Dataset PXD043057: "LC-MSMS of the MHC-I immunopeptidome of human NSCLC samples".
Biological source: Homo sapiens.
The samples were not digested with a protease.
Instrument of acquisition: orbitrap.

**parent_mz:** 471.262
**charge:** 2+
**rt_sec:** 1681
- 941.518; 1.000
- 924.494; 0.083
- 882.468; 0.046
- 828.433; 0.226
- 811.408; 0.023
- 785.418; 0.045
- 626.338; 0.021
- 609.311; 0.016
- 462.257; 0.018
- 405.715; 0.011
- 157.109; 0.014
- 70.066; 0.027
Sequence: RPSERPSL (fairly confident)
Formula: C39H68N14O13
Calculated monoisotopic mass: 940.5090 Da
Protein: Serine/threonine-protein kinase pim-3 (PIM3, Q86V86)
Position in protein: 277-284
Protein's organism: Homo sapiens
Order not shown by the fragments: P2-R5, P6-S7
Matched peaks: 785.42 [y7], 626.34 [b5], 405.72 [b7++], 609.31 [b5-NH3], 462.26 [precursor-H2O++], 941.52 [precursor], 70.07 [immonium P]